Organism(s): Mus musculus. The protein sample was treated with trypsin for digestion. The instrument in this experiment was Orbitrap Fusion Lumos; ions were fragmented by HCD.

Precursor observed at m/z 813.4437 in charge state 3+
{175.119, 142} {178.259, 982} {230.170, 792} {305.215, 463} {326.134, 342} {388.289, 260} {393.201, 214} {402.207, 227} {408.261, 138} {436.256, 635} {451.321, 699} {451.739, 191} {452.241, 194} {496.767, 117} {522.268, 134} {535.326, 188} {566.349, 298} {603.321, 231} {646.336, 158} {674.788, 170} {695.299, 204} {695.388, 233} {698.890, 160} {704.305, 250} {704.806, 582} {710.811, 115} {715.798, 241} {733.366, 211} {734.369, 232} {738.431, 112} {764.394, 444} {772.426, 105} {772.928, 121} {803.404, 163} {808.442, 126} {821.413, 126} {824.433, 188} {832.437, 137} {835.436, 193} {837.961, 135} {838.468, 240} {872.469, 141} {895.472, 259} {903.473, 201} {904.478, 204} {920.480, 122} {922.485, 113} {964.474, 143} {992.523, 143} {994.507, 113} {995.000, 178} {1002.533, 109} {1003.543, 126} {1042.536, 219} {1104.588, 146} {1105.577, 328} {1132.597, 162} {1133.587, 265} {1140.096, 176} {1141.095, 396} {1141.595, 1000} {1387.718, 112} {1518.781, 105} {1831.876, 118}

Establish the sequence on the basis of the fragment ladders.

Precursor m/z 813.4437 at 3+ works out to 2437.309 Da neutral mass.

y series read C-terminus first; origin at water plus a proton (19.018):
y1 451.321: +432.303 = K(+304.21)
y2 566.349: +115.028 = D
y3 695.388: +129.039 = E
y4 824.433: +129.045 = E
y5 895.472: +71.039 = A
y6 1042.536: +147.064 = F
Whole peptide (MH+) minus the last y ion: 1395.78 = an unread stretch

b-ion series, N-terminus onward, starting at 1.007 (a proton):
b1 436.256: +435.249 = M with the terminal +304.21
b2 535.326: +99.070 = V
b4 764.394: +229.068 = perhaps D + N (order unknown)
b5 835.436: +71.042 = A
b6 964.474: +129.038 = E

Given the precursor mass, the b ion at 964.474 and the y ion at 1042.536 break bonds that are 432.31 apart: K(+304.21)

Result: (+304.21)-MV[229.068]AEK(+304.21)FAEEDK(+304.21), incomplete where a mass is shown.

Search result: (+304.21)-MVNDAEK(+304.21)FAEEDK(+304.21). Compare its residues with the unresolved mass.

The gap of 229.068 is ND, calculated 229.070.
Peptide mass: 2437.298 Da (calculated).

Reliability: very strong
Interpreted peaks:
m/z 305.215: cleaved tag
m/z 408.261: a1
m/z 436.256: b1
m/z 451.321: y1
m/z 535.326: b2
m/z 566.349: y2
m/z 695.388: y3
m/z 698.890: b7++
m/z 764.394: b4
m/z 772.426: b8++
m/z 772.928: b8++ isotope
m/z 824.433: y4
m/z 835.436: b5
m/z 837.961: y9++
m/z 838.468: y9++ isotope
m/z 872.469: b10++
m/z 895.472: y5
m/z 964.474: b6
m/z 994.507: b12++
m/z 995.000: b12++ isotope
m/z 1042.536: y6